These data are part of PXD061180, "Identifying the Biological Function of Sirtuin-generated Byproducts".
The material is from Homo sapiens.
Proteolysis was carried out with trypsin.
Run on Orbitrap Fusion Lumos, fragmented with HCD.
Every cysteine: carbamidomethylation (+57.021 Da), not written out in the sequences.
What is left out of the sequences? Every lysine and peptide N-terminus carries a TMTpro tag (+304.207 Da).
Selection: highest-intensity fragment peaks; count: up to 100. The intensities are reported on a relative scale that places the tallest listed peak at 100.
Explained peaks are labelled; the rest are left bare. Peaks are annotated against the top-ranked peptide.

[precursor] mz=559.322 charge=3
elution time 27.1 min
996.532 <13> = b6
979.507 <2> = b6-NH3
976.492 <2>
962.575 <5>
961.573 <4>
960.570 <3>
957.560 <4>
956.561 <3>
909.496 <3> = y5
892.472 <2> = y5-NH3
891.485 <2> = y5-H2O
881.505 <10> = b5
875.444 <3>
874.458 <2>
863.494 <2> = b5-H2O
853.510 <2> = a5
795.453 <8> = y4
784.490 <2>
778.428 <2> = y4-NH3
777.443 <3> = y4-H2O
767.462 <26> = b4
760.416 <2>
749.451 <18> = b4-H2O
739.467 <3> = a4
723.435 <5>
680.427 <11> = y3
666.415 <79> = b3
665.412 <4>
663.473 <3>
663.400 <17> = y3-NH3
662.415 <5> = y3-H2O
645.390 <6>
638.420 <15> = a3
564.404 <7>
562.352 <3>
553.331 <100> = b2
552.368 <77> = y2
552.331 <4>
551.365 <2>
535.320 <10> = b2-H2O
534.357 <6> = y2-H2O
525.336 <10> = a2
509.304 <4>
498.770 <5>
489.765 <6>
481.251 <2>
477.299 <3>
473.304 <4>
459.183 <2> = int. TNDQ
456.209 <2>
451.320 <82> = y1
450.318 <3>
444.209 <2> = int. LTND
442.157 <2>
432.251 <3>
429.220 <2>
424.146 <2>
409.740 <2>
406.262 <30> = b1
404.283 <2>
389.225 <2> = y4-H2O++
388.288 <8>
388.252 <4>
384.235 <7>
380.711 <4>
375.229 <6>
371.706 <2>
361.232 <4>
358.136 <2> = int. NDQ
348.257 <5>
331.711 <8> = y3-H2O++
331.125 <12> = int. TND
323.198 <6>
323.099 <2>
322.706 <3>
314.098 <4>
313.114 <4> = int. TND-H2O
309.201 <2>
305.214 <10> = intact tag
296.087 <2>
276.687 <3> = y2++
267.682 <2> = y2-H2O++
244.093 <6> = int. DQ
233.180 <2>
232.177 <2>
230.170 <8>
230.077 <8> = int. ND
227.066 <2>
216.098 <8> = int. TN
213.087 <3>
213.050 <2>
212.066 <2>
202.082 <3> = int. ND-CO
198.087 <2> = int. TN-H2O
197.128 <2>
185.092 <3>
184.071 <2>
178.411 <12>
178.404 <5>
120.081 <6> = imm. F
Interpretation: TFLTNDQTK
Match confidence: almost certain
Chemical formula: C62[13C]14H124N14[15N]4O23
Calculated mass: 1674.9438 Da
Matched intensity: 75%
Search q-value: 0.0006
Precursor neutral mass: 1674.944 Da